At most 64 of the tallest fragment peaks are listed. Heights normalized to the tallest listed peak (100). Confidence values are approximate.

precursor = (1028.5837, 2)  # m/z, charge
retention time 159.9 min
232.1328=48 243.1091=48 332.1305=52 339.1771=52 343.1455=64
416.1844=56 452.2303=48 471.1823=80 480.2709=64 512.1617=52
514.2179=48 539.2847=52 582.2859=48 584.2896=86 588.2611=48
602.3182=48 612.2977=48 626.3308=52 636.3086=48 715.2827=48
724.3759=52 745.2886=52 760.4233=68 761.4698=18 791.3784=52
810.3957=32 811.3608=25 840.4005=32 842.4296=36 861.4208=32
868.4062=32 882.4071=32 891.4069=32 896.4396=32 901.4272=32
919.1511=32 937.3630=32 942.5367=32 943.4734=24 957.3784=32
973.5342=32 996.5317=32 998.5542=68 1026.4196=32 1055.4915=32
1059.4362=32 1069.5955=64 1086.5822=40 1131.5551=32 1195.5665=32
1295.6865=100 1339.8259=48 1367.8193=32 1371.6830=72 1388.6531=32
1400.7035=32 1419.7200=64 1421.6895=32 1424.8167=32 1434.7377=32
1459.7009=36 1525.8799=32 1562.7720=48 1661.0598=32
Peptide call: [Gln->pyro-Glu]-QAVPLLRPEAPIVGTGLEGR - highly likely
PTMs: cyclisation to pyroglutamate on the N-terminus
Precursor error: +2.5 ppm
Share of listed intensity explained: 12%
Cleavages seen: 6 of 19
Precursor neutral mass: 2055.153 Da
Order not shown by the fragments: Q1-R7, P8-E9, P11-V13, G16-R20
Matched peaks: 761.4698 is b7, 998.5542 is y10, 1069.5955 is y11, 1295.6865 is y13, 1367.8193 is b13, 1424.8167 is b14, 1525.8799 is b15

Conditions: Proteolysis was carried out with trypsin. Instrument of acquisition: TripleTOF 5600.